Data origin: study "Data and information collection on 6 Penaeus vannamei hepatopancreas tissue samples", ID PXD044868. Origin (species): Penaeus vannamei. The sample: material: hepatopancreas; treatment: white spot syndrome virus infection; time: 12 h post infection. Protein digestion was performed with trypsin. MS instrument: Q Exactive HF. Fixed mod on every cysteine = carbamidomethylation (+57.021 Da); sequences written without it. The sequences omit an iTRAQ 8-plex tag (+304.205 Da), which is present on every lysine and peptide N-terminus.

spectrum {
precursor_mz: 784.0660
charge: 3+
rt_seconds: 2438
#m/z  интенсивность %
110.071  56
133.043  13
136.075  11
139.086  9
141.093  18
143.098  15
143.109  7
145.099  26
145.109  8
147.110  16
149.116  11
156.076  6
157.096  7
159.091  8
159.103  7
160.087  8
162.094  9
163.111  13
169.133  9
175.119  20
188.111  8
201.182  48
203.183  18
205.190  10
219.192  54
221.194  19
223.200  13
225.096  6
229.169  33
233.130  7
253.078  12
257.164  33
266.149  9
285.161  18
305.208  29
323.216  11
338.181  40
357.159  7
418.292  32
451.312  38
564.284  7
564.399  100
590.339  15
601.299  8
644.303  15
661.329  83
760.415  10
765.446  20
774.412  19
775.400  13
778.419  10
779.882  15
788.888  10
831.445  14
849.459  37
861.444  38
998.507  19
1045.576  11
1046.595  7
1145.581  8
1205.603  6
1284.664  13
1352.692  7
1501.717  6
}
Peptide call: LGDTSAPVCFHSIPPEYR (0.99)
Modifications: only the fixed ones
Theoretical neutral mass: 2349.1730 Da
Precursor error: +1.3 ppm
Matched intensity: 42%
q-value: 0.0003
Protein's organism: Penaeus vannamei
Order not fixed by the main ion series: G2-D3, T4-S5, P7-V8, P15-E16
Assigned peaks: imm(H) = 110.071 | imm(C(cam)) = 133.043 | imm(Y) = 136.075 | y1 = 175.119 | internal-HS = 225.096 | y2 = 338.181 | internal-PVC = 357.159 | b1 = 418.292 | y4 = 564.284 | b3 = 590.339 | y5-NH3 = 644.303 | y5 = 661.329 | b5-H2O = 760.415 | y6 = 774.412 | b5 = 778.419 | b12-H2O^2+ = 779.882 | b12^2+ = 788.888 | b6-H2O = 831.445 | b6 = 849.459 | y7 = 861.444 | y8 = 998.507 | b8 = 1045.576 | y9 = 1145.581 | b9 = 1205.603 | b10 = 1352.692 | y12 = 1501.717